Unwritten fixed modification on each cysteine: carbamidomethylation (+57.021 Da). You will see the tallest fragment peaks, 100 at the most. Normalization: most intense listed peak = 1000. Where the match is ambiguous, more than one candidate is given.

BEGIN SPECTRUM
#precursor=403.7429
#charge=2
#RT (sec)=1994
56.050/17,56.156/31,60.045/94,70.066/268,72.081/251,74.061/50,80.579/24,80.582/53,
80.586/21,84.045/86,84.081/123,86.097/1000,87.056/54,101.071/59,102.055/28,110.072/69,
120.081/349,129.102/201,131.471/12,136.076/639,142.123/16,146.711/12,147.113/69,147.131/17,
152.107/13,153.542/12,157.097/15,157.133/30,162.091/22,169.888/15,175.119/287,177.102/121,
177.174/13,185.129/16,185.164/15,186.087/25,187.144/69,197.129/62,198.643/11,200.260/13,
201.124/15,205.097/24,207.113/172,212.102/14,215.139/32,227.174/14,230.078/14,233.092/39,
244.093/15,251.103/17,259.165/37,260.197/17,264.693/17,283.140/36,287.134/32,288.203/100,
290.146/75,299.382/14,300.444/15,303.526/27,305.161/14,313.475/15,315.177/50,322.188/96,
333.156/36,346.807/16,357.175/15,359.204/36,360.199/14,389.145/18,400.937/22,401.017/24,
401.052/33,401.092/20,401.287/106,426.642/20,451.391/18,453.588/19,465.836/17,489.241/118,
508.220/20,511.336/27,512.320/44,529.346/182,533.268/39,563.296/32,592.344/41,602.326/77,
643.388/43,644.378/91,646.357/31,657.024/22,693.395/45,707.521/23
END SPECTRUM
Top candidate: LTGQFIK
Match probability: 0.80
Precursor neutral mass: 805.471 Da
Assignments: 74.061 = Imm-T, 84.045 = Imm-Q-NH3, 84.081 = Imm-K-NH3, 86.097 = Imm-L/I, 101.071 = Imm-Q, 120.081 = Imm-F, 129.102 = y1-H2O, 147.113 = y1, 187.144 = a2, 197.129 = b2-H2O, 215.139 = b2, 260.197 = y2, 287.134 = internal TGQ, 333.156 = internal GQF, 592.344 = y5, 693.395 = y6

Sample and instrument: Species sampled: Schistosoma mansoni. Adult worms perfused from mice at 45 days, fixed in RNAlater, microdissected; sonicated, RapiGest denaturation, reduction/alkylation, trypsin digestion; nano-LC-MS/MS DDA on Q Exactive HF, Orbitrap Fusion (CID/HCD) or Q Exactive (geLC). Sample conditions: material: esophageal fragment; time: adult, 45 days after mouse infection. The proteins were cleaved with trypsin.